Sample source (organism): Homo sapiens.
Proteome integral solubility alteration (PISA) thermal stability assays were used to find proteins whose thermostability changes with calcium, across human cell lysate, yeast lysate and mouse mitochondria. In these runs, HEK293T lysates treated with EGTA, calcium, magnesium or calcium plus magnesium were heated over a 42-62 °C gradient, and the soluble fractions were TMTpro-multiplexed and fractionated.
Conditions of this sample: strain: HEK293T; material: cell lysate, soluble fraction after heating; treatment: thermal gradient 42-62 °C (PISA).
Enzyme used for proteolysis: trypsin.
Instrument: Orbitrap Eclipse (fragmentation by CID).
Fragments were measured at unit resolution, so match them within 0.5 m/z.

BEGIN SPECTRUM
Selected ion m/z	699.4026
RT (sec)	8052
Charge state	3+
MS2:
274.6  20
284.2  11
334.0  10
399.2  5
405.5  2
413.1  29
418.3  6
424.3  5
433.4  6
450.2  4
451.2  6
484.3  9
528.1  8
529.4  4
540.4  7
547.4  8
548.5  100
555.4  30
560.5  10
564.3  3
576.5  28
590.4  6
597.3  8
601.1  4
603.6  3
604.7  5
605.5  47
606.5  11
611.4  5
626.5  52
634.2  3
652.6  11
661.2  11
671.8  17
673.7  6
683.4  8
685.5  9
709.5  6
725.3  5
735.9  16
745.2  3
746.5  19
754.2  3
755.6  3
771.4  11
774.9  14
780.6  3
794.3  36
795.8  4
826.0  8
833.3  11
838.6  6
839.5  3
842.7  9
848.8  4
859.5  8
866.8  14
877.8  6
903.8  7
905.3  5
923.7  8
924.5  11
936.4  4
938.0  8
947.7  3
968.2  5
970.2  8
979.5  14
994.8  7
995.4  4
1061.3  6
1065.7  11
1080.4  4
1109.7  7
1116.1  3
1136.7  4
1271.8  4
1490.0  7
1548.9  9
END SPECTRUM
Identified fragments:
548.5: y2
605.5: y3
671.8: y11^2+
735.9: y12^2+
771.4: y13^2+
842.7: y15^2+
284.2: b3
413.1: b4
484.3: b5
555.4: b6
755.6: b8
576.5: b12^2+
661.2: b14^2+
746.5: b16^2+
1548.9: b17
774.9: b17^2+
433.4: y1-H2O
652.6: b14-H2O^2+
606.5: y3 M+1
Proposed peptide: [Acetyl]-AAVEAAAEPVTVVAAVGPK[TMTpro]
Reliability: near certain
Other possibilities: none close
Calculated monoisotopic mass: 2095.1850 Da | Intensity explained: 46% | Bond coverage: 10 of 18 | Protein: RUN domain-containing protein 1 (RUNDC1, Q96C34) | Residues: 2-20 | Observed mass: 2095.186 Da